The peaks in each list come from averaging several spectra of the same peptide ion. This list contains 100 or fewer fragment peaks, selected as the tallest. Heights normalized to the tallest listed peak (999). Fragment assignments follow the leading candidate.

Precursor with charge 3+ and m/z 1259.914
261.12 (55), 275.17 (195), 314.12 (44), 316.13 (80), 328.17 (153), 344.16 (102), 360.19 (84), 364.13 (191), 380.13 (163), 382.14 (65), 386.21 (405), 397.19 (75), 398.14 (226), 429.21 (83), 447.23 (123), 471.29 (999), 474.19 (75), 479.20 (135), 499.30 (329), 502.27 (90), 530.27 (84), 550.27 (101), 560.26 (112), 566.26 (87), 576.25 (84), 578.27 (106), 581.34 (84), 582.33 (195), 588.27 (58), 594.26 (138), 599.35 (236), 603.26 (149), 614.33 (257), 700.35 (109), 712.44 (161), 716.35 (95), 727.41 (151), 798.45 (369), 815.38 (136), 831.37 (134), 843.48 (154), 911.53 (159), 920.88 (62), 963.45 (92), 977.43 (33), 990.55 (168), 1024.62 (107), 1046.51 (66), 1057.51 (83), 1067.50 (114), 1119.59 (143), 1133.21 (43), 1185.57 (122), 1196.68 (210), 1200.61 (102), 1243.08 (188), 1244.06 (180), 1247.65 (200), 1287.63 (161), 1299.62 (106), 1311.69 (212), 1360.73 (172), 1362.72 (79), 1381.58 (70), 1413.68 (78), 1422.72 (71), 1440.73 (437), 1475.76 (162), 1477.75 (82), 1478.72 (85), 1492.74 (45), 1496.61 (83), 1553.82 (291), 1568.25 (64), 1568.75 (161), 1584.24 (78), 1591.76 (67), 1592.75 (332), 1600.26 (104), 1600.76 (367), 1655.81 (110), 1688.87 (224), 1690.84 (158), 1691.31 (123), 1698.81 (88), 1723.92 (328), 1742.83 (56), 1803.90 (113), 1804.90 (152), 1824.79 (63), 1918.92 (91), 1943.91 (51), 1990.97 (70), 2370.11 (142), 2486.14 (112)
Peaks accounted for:
ion	m/z
y3	275.17
SMP internal	316.13
MPV internal	328.17
VPM(+15.99) internal	344.16
b3-18	364.13
b3	382.14
y5	471.29
b4	479.20
a5	550.27
b5-18	560.26
b5	578.27
y6-17	582.33
y6	599.35
PM(+15.99)MNI internal	603.26
y7	712.44
PM(+15.99)MNII internal	716.35
y8	843.48
y9	990.55
y10	1119.59
y22^2	1185.57
y23^2	1243.08
y11	1247.65
y24^2	1299.62
y12	1360.73
y13	1475.76
y29-64^2	1568.75
y29-18^2	1591.76
y29^2	1600.76
y15	1688.87
y31^2	1698.81
y16	1803.90
y16 M+1	1804.90
y17	1918.92
y22	2370.11
Candidate: YSMPVPM(+15.99)MNIIN(+0.98)GGEHADN(+0.98)NVDIQEFMIQPVGAK, tentative; else YSMPVPMM(+15.99)NIIN(+0.98)GGEHADN(+0.98)NVDIQEFMIQPVGAK, speculative; else YSM(+15.99)PVPMMNIIN(+0.98)GGEHADN(+0.98)NVDIQEFMIQPVGAK, speculative; else YSM(+15.99)PVPMMNIIN(+0.98)GGEHADNN(+0.98)VDIQEFMIQPVGAK, speculative
Positional isomers that this scan does not fully resolve.
Source protein: Enolase (eno, P0A6P9)
Taxon: Escherichia coli

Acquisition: The analysed material came from Escherichia coli. Fragmented using HCD.